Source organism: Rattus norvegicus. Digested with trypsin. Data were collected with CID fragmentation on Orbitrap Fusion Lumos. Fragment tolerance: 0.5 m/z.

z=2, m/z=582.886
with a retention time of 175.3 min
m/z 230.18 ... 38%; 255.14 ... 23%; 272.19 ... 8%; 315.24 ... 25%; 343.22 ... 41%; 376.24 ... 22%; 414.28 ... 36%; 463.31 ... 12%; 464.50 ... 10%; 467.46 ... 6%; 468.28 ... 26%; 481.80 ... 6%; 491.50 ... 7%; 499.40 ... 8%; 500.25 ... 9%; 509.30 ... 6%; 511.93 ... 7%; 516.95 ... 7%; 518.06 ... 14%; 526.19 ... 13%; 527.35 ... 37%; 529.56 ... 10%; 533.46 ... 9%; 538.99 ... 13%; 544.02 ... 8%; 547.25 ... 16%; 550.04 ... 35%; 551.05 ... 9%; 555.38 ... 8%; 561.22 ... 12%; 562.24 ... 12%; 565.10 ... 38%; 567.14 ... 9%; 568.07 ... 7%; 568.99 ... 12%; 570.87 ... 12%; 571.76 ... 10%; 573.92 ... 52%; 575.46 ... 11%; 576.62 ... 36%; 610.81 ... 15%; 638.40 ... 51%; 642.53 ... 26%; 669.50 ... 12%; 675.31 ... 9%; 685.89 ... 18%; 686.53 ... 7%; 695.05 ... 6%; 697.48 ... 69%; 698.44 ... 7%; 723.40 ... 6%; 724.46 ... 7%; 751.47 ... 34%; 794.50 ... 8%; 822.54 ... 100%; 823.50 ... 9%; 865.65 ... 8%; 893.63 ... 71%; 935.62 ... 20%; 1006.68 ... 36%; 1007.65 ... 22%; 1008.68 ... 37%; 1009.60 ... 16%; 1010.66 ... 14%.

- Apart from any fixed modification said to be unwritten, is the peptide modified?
  Modified: yes (a TMT 6/10/11-plex tag on the N-terminus).

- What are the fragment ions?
  y2-NH3 at 255.14, y2 at 272.19, a1 at 315.24, b1 at 343.22, y7²⁺ at 376.24, b2 at 414.28, y4 at 468.28, a3 at 499.40, b3-H2O at 509.30, b3 at 527.35, precursor-H2O²⁺ at 573.92, y6 at 638.40, a5 at 669.50, b5 at 697.48, b5 13C at 698.44, y7 at 751.47, b6 at 794.50, y8 at 822.54, y8 13C at 823.50, a7 at 865.65, b7 at 893.63

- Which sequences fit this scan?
  (tmt)-IALGLPVPR
How sure: confident, 99%

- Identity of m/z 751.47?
  m/z 751.47 is assigned as y7, that is, the last 7 residues (LGLPVPR), charge 1+.